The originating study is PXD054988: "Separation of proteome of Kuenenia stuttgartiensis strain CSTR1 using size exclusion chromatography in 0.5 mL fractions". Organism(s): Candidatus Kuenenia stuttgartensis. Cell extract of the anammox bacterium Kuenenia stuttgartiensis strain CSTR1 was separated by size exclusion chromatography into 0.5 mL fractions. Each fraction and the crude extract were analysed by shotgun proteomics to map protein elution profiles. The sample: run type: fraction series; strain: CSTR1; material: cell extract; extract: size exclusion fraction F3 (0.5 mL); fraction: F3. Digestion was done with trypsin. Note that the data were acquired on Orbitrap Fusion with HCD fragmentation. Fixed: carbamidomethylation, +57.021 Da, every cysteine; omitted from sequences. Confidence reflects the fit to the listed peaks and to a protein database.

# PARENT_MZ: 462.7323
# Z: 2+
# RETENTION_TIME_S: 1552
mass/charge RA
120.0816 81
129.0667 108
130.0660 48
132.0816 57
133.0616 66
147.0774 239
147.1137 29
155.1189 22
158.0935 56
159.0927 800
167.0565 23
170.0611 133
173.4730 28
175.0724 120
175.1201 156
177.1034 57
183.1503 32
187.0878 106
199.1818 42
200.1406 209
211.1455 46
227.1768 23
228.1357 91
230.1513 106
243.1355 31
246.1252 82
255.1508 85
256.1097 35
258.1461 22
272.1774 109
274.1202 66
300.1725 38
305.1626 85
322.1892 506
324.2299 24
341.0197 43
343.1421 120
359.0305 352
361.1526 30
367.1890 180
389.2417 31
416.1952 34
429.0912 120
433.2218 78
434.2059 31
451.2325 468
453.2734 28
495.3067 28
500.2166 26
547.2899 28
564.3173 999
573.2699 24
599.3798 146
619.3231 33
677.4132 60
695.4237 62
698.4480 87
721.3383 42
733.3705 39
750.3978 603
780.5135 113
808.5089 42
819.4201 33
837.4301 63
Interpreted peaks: {"y1": 175.12, "y2": 322.19, "y3": 451.23, "y4": 564.32, "y5": 750.40, "y6": 837.43, "b2": 175.07, "b3": 361.15, "y1-17": 158.09, "y2-17": 305.16, "y3-18": 433.22, "y3-17": 434.21, "y4-17": 547.29, "y5-17": 733.37, "y5-17^2": 367.19, "y6-18": 819.42, "b3-18": 343.14, "a2": 147.08, "internal LE": 243.14, "internal SW-28": 246.13, "internal SW-18": 256.11, "internal WL-28": 272.18, "internal SW": 274.12, "internal WL": 300.17, "imm. F": 120.08, "imm. W": 159.09}
Match: SSWLEFR
Confidence: 0.99
Alternatives: nothing close
Error: -0.1 ppm | Matched intensity: 66% | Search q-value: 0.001 | Source protein: Small ribosomal subunit protein uS4 (rpsD, A0A2C9CID0) | Observed mass: 923.450 Da | Order not fixed by the main ion series: none